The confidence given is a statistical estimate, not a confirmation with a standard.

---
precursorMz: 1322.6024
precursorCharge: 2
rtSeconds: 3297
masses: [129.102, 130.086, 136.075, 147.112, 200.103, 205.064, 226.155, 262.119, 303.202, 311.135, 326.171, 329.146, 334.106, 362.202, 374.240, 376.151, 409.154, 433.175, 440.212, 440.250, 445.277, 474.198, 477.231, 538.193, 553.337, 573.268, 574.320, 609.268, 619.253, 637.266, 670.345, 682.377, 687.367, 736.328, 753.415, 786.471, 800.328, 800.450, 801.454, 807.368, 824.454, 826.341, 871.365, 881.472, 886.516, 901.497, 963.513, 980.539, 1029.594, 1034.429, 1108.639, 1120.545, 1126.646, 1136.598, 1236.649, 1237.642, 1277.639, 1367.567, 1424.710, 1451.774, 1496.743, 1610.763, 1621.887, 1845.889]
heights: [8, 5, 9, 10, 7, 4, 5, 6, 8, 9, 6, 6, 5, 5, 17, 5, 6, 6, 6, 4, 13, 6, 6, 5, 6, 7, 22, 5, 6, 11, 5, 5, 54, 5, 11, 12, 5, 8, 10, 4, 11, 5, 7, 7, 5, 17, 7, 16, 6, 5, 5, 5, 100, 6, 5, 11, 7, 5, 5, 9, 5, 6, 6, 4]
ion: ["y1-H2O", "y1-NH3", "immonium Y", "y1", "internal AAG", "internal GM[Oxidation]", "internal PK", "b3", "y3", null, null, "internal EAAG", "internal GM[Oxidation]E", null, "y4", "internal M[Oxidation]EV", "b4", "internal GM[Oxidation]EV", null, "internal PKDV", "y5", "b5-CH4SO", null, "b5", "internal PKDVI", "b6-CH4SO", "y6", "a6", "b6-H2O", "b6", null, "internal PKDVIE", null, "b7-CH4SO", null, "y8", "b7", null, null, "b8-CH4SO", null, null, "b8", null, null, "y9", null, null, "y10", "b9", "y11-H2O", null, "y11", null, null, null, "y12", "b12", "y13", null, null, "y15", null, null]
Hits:
1. GFGM[Oxidation]EVYAYDAFC[Trioxidation]PKDVIEAAGVK | high
Elemental formula: C118H174N26O39S2
Error: +1.1 ppm
Bond coverage: 18 of 23
Precursor neutral mass: 2643.190 Da

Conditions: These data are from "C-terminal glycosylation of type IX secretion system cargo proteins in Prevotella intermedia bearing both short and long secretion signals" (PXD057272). The biological source of the sample is Prevotella intermedia ATCC 25611 = DSM 20706. Proteins were subjected to digestion with trypsin. Run on Orbitrap Fusion Lumos.